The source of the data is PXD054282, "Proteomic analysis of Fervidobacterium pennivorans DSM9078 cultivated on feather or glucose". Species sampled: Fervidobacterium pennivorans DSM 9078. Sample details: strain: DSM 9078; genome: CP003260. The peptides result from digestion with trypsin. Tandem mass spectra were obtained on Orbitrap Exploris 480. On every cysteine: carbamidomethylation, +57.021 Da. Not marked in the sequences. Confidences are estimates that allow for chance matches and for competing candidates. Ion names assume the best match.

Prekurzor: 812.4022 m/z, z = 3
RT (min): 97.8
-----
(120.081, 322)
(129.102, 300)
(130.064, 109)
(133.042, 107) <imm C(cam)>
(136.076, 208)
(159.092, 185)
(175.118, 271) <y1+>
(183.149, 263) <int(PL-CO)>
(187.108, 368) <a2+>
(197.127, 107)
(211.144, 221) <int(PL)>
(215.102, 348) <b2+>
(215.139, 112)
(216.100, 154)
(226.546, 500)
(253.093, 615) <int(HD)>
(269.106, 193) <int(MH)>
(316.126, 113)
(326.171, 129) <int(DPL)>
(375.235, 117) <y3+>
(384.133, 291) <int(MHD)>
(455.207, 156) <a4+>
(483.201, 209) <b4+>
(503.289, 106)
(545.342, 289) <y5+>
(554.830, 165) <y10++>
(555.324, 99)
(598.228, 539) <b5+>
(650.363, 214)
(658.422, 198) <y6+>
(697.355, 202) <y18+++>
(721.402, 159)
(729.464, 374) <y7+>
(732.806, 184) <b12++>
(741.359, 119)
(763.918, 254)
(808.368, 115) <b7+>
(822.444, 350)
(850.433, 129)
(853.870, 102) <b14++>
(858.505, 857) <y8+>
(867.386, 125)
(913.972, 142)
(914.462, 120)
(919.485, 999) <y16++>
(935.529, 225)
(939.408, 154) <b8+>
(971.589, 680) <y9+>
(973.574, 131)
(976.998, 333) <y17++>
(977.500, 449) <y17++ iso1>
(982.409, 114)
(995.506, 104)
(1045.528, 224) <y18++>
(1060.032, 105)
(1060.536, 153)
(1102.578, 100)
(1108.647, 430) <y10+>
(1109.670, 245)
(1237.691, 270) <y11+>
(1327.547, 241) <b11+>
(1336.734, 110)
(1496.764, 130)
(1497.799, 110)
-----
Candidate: DVMHDPLMCVEHLEALGILSR
Match probability: 99%
Mods: only the fixed ones
Chemical formula: C104H171N29O32S3
Calculated mass: 2434.1807 Da
Bonds covered: 15 of 20
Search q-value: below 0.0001
Protein: Phosphoribosylaminoimidazole-succinocarboxamide synthase (purC, H9UD56)
Residues: 124-144
Neutral mass: 2434.185 Da
Peptide ends: one end was not made by the enzyme
Order taken from the database: D1-V2, P6-L7, C9-V10, G17-I18, L19-S20